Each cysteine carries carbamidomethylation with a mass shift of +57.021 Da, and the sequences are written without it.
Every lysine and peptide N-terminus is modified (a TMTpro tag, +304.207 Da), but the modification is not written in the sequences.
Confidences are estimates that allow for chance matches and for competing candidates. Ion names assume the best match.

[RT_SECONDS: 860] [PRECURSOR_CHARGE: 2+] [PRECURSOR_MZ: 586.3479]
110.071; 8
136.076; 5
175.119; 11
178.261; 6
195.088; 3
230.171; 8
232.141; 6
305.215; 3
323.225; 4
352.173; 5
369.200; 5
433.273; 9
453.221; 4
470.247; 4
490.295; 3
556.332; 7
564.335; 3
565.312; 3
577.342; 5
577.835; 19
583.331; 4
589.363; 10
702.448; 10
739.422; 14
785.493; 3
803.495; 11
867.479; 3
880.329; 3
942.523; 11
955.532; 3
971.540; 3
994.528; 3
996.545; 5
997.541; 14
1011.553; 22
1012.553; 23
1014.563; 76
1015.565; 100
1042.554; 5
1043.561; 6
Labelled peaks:
* 175.119 = y1 +R
* 232.141 = y2 +G
* 369.200 = y3 +H
* 470.247 = y4 +T
* 583.331 = y5 +L
* 739.422 = y7 +GV
* 433.273 = b1 +Q
* 490.295 = b2 +G
* 589.363 = b3 +V
* 702.448 = b4 +L
* 803.495 = b5 +T
* 352.173 = y3-NH3
* 453.221 = y4-NH3
* 577.342 = precursor-H2O(2+)
* 577.835 = precursor-NH3(2+)
* 110.071 = H immonium
* 305.215 = whole tag
Ranked matches:
* QGVLTHGR | 99%
Formula: C44[13C]7H87N15[15N]2O14
Calculated monoisotopic mass: 1170.6794 Da
Precursor mass error: +1.6 ppm
Matched intensity: 29%
Bond coverage: 7 of 7
From protein: Small ribosomal subunit protein eS6 (Rps6, P62754)
Protein positions: 65-72
Neutral mass: 1170.681 Da
Stretches of unproven order: none

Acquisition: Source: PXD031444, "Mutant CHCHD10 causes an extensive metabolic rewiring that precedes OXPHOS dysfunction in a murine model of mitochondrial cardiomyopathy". The sample was sourced from Mus musculus. Sample details: material: heart. Proteins were cut into peptides with trypsin. The instrument in this experiment was Orbitrap Fusion Lumos; ions were fragmented by HCD.